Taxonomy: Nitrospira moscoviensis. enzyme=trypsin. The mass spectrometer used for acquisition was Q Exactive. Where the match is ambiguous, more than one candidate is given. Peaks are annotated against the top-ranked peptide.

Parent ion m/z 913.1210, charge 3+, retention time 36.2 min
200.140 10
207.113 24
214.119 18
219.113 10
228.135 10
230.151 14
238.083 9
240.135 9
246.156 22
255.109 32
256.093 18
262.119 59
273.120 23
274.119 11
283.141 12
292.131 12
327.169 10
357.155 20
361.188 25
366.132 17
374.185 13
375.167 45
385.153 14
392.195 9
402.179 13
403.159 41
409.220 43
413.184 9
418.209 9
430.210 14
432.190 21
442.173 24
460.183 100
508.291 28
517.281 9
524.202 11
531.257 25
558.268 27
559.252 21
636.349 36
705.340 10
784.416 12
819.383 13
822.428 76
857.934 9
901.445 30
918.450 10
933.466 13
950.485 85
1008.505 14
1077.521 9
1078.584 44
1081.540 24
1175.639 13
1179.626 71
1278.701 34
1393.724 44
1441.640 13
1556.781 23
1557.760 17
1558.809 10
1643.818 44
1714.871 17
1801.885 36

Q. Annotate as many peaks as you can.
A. int. QV-28 at 200.140, int. NV at 214.119, int. QV at 228.135, int. TK at 230.151, y2 at 246.156, b3-18 at 255.109, b3-17 at 256.093, int. FN at 262.119, b3 at 273.120, int. GSF-18 at 274.119, int. GSF at 292.131, int. VFN at 361.188, int. SYD at 366.132, y3-17 at 392.195, b4-18 at 402.179, b4-17 at 403.159, y3 at 409.220, int. GVFN at 418.209, b5-17 at 460.183, y4 at 508.291, b6-18 at 558.268, b6-17 at 559.252, y5 at 636.349, b7-18 at 705.340, b8-18 at 819.383, y6 at 822.428, y14^2 at 857.934, y15^2 at 901.445, b9-18 at 918.450, y7-17 at 933.466, y7 at 950.485, y8 at 1078.584, y18^2 at 1081.540, y9 at 1179.626, y10 at 1278.701, y11 at 1393.724, b14-18 at 1441.640, y12 at 1556.781, y13 at 1643.818, y14 at 1714.871, y15 at 1801.885

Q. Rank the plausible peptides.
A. QGSFGVFNVSASYDVTKQWQVYAR (near certain)

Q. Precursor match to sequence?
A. Taking 913.1171 as the calculated m/z, the error equals +4.2 ppm.

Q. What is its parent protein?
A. Putative Vitamin B12 transporter BtuB (NITMOv2_1830, A0A0K2GBC1), residues 621 to 644.

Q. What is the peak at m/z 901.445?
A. The m/z 901.445 peak is y15^2, meaning the last 15 residues (SASYDVTKQWQVYAR), charge 2+.

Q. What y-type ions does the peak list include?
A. y2, y3, y4, y5, y6, y7, y8, y9, y10, y11, y12, y13, y14, y15 and y18.